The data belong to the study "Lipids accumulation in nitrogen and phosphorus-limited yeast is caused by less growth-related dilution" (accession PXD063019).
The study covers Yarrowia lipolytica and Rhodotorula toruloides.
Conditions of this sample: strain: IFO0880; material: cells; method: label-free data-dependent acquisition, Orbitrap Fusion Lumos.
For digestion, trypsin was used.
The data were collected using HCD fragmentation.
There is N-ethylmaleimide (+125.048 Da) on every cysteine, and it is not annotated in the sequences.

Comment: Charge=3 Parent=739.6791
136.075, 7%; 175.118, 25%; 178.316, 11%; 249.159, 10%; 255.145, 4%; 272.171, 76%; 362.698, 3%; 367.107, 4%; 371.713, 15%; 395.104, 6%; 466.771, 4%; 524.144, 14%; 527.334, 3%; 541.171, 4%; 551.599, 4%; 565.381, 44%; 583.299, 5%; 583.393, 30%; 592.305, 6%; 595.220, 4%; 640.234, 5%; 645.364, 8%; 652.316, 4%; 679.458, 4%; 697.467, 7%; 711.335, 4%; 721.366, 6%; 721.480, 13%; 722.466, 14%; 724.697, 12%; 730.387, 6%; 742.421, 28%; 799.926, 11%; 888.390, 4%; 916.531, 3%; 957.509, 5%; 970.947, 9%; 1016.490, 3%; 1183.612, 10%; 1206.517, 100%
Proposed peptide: LYM[Oxidation]QDTHEPEGGTPGSVNLR [0.90]
Mods: oxidation on M3
Monoisotopic mass: 2216.0168 Da
Cleavages seen: 6 of 19
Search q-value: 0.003
Measured neutral mass: 2216.015 Da
Annotation: imm(Y) = 136.075, y1 = 175.118, a2 = 249.159, y7++ = 371.713, y12-H2O++ = 583.299, y12++ = 592.305, y6 = 645.364, y7 = 742.421, y10 = 957.509, y18++ = 970.947, y12 = 1183.612